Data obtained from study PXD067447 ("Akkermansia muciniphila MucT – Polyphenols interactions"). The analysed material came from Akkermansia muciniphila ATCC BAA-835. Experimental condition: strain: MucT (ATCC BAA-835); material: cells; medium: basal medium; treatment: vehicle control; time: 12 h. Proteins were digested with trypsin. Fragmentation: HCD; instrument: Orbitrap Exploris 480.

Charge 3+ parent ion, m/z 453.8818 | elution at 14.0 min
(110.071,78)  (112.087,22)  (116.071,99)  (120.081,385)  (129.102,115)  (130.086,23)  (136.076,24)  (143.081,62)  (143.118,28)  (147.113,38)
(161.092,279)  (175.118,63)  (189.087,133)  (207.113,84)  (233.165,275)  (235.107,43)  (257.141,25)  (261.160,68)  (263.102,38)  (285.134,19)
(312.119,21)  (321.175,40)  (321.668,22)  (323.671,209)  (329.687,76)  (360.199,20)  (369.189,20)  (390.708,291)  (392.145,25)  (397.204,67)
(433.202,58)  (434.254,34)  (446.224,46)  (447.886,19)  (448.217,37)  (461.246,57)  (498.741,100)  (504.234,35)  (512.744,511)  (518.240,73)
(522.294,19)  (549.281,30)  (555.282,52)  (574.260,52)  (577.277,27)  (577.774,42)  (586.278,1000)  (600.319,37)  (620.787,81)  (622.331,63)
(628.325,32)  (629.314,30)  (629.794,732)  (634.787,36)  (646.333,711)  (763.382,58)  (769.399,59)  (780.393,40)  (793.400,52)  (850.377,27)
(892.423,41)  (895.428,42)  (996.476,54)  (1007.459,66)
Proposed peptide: TSFDEYRTQGR
Conf.: 0.99
PTMs: none; Share of listed intensity explained: 59%; Bonds covered: 7 of 10; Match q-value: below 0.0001; Protein match: DNA topoisomerase (ATP-hydrolyzing) (Amuc_1286, B2URM6); Residues: 759-769
Matched peaks:
- immonium R-NH3, 112.087
- immonium F, 120.081
- immonium Y, 136.076
- a2, 161.092
- y1, 175.118
- b2, 189.087
- int. SF-CO, 207.113
- int. SF, 235.107
- int. FD, 263.102
- y3, 360.199
- y6^2, 390.708
- int. FDE, 392.145
- y7-H2O^2, 446.224
- y4, 461.246
- y8-NH3^2, 504.234
- y8^2, 512.744
- int. YRTQ, 549.281
- y9-H2O^2, 577.277
- y9^2, 586.278
- y5-NH3, 600.319
- y10-H2O^2, 620.787
- y10^2, 629.794
- y6-NH3, 763.382
- y7-NH3, 892.423
- y8-NH3, 1007.459